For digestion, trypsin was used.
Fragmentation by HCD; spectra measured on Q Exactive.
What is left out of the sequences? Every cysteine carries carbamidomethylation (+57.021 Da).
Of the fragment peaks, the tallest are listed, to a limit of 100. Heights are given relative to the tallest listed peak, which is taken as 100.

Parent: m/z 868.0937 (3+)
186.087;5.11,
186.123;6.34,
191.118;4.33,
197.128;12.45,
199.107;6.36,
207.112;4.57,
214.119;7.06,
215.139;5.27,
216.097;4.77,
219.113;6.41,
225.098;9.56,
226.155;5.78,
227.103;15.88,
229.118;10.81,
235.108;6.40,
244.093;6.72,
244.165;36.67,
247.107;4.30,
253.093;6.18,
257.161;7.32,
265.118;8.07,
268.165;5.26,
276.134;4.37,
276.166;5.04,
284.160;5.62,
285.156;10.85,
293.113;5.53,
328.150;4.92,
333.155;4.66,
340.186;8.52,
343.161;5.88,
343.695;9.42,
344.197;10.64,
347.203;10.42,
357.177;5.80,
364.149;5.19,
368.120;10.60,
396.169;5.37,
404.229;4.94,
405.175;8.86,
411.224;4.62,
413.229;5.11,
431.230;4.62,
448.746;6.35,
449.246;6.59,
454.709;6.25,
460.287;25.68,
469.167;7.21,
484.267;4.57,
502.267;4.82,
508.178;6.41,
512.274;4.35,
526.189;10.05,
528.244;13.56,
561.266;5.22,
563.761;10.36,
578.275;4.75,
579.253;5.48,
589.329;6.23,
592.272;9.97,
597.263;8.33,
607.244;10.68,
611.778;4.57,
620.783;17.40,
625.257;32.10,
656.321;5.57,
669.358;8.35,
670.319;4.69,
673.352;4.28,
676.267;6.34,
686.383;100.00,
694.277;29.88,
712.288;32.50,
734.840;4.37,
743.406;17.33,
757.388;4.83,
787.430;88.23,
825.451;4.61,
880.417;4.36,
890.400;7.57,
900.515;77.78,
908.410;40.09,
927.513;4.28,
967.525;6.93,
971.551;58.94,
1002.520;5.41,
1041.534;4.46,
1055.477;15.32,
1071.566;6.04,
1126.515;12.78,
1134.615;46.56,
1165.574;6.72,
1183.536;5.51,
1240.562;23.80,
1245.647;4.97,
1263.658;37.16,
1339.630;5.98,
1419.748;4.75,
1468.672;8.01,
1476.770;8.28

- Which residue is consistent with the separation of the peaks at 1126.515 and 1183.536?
  A difference of 57.021 is observed; it matches glycine (G), residue mass 57.021.

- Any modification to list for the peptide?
  Yes: deamidation on N1.

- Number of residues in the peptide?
  25 residues.

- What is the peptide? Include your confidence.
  {"N(deam)HDTGVSPVFAGGVEYAITPEIATR": "confident, 98%"}

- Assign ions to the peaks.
  internal AGG (186.087); internal FA-28 (191.118); internal PV (197.128); internal TP (199.107); internal YA-28 (207.112); internal GGV (214.119); internal IT (215.139); internal FA (219.113); a2 (225.098); internal PE (227.103); internal VE (229.118); internal YA (235.108); b2 (253.093); internal EY-28 (265.118); internal FAG (276.134); y2 (276.166); internal VSP (284.160); internal AGGV (285.156); internal EY (293.113); internal TPE (328.150); internal FAGG (333.155); internal PEI (340.186); internal GGVE (343.161); y6^2 (343.695); internal PVF (344.197); y3 (347.203); internal EYA (364.149); b3 (368.120); b8-18^2 (396.169); b8^2 (405.175); internal PEIA (411.224); internal SPVF (431.230); b9^2 (454.709); y4 (460.287); b4 (469.167); b5-18 (508.178); internal PEIAT (512.274); b5 (526.189); b10^2 (528.244); b11^2 (563.761); y5 (589.329); b12^2 (592.272); a6 (597.263); b6-18 (607.244); b13-18^2 (611.778); b13^2 (620.783); b6 (625.257); y6-17 (669.358); b14^2 (670.319); y12-17^2 (673.352); y6 (686.383); b7-18 (694.277); b7 (712.288); b15^2 (734.840); y7 (787.430); a9 (880.417); b9-18 (890.400); y8 (900.515); b9 (908.410); y9 (971.551); b10 (1055.477); b11 (1126.515); y10 (1134.615); b12 (1183.536); b13 (1240.562); y11-18 (1245.647); y11 (1263.658); b14 (1339.630); y13 (1419.748); b15 (1468.672); y14 (1476.770)

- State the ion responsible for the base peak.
  The ion at m/z 686.383 is y6, corresponding to the last 6 residues (PEIATR), charge 1+.

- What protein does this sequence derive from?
  Outer membrane protein A (ompA, P0A911), residues 135 to 159.

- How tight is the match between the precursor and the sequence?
  From the calculated m/z, 868.0976, an error of -4.5 ppm follows.

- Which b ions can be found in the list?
  b2, b3, b4, b5, b6, b7, b8, b9, b10, b11, b12, b13, b14 and b15.